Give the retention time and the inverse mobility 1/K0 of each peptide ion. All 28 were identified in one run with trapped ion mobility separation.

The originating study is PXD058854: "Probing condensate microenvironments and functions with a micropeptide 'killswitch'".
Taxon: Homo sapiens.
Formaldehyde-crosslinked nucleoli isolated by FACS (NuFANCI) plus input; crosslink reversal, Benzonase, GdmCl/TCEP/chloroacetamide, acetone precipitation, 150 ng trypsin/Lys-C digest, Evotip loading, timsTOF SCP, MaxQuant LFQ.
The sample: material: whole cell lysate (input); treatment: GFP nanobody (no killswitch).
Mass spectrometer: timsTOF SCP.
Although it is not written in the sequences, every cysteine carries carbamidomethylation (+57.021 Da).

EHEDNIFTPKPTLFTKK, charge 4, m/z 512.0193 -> 1/K0 0.793, RT 31.8 min
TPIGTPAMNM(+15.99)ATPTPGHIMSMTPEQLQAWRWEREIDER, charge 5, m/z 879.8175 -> 1/K0 1.046, RT 46.9 min
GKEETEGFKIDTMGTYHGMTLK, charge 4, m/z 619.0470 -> 1/K0 0.928, RT 34.0 min
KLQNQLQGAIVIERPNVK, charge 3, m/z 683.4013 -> 1/K0 0.960, RT 31.4 min
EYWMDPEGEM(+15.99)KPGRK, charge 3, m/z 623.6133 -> 1/K0 0.827, RT 28.8 min
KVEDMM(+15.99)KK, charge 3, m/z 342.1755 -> 1/K0 0.656, RT 11.7 min
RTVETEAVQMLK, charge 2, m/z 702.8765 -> 1/K0 1.030, RT 28.8 min
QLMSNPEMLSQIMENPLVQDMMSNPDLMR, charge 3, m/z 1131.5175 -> 1/K0 1.092, RT 63.5 min
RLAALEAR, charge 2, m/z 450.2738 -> 1/K0 0.817, RT 16.3 min
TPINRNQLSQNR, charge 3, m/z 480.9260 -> 1/K0 0.798, RT 13.7 min
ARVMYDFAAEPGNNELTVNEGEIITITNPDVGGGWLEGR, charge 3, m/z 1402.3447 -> 1/K0 1.212, RT 55.9 min
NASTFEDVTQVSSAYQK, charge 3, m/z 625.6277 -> 1/K0 0.881, RT 32.9 min
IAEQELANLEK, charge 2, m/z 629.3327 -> 1/K0 0.908, RT 35.9 min
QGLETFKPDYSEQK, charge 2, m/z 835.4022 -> 1/K0 1.068, RT 25.3 min
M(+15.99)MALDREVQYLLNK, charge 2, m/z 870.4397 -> 1/K0 1.137, RT 43.0 min
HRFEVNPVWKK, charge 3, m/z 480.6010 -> 1/K0 0.757, RT 22.1 min
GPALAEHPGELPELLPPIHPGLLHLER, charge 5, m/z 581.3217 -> 1/K0 0.897, RT 50.4 min
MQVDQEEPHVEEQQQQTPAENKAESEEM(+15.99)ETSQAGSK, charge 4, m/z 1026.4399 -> 1/K0 0.976, RT 22.7 min
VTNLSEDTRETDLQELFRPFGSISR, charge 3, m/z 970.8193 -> 1/K0 1.128, RT 50.1 min
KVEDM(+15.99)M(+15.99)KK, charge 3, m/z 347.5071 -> 1/K0 0.651, RT 11.7 min
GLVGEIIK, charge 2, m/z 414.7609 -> 1/K0 0.759, RT 34.1 min
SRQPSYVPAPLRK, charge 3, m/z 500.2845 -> 1/K0 0.828, RT 20.6 min
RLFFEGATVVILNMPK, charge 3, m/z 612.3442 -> 1/K0 0.943, RT 53.4 min
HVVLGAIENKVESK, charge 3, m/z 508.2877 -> 1/K0 0.840, RT 24.8 min
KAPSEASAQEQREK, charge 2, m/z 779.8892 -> 1/K0 1.080, RT 10.5 min
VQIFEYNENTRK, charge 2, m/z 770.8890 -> 1/K0 1.060, RT 26.0 min
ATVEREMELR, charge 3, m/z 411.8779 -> 1/K0 0.720, RT 19.2 min
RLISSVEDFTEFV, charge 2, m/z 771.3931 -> 1/K0 1.026, RT 51.7 min